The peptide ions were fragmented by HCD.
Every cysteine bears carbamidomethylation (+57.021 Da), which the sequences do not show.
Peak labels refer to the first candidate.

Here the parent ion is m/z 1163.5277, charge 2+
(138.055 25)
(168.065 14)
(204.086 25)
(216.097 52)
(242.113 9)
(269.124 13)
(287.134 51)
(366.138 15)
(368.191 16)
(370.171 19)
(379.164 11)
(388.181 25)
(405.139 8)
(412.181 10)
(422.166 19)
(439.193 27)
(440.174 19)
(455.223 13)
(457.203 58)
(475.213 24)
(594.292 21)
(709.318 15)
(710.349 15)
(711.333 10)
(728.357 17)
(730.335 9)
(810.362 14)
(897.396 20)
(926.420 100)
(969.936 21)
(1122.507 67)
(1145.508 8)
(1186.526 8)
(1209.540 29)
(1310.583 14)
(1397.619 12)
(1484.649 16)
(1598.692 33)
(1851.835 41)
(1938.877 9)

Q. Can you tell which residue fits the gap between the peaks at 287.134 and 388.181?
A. The difference is 101.047, which corresponds to threonine (T), residue mass 101.048.

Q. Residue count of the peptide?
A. 23 residues.

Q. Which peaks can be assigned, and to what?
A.
216.097 b2+
242.113 internal SPG
269.124 b3-H2O+
287.134 b3+
368.191 internal PGVN
370.171 b4-H2O+
379.164 y3+
388.181 b4+
455.223 internal PGVNS
457.203 b5-H2O+
475.213 b5+
594.292 y5+
709.318 y6+
710.349 b8-H2O+
711.333 b8-NH3+
728.357 b8+
810.362 y7+
897.396 y8+
926.420 y18++
969.936 y19++
1122.507 y10+
1186.526 b13-H2O+
1209.540 y11+
1310.583 y12+
1397.619 y13+
1484.649 y14+
1598.692 y15+
1851.835 y18+
1938.877 y19+

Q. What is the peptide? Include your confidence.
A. TNATSPGVNSSTSPQSTDKSCTV
Certainty: secure, 99%

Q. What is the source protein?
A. SLIT-ROBO Rho GTPase-activating protein 2 (SRGAP2, O75044), residues 1049 to 1071.

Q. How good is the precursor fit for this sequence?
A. Theoretical m/z = 1163.5268, thus error = +0.8 ppm.

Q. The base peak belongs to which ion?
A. Ion: y18++. m/z: 926.420. Corresponds to the last 18 residues (PGVNSSTSPQSTDKSCTV), charge 2+.